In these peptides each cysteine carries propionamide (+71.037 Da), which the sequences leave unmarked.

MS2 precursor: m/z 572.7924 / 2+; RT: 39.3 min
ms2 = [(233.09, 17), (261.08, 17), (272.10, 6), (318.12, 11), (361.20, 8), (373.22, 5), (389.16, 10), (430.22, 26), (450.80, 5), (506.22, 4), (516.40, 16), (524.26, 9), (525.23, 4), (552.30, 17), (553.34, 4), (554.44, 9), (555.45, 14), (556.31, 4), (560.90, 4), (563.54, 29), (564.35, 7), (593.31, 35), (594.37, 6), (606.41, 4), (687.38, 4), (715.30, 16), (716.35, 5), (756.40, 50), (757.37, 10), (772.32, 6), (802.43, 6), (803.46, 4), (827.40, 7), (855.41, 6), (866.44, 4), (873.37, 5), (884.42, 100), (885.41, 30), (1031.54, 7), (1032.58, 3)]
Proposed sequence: IFGAYYGTPR (confidence 0.99)
Elemental formula: C55H77N13O14 | Calculated mass: 1143.5713 Da | Bond coverage: 8 of 9 | Precursor neutral mass: 1143.570 Da | Residues whose order the peaks leave open: P9-R10
Interpreted peaks: 272.10 y2 | 373.22 y3 | 430.22 y4 | 593.31 y5 | 756.40 y6 | 827.40 y7 | 884.42 y8 | 1031.54 y9 | 516.40 y9^2 | 261.08 b2 | 318.12 b3 | 389.16 b4 | 552.30 b5 | 715.30 b6 | 772.32 b7 | 873.37 b8 | 866.44 y8-H2O | 855.41 b8-H2O | 233.09 a2 | 361.20 a4 | 524.26 a5 | 687.38 a6 | 563.54 prec-H2O^2 | 553.34 b5 13C | 594.37 y5 13C | 716.35 b6 13C | 757.37 y6 13C | 885.41 y8 13C | 1032.58 y9 13C

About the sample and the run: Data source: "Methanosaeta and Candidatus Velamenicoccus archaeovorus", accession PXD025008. Protease used: trypsin. Note that the data were acquired on LTQ Orbitrap Velos with CID fragmentation. MS2 resolution: low (0.5 m/z tolerance).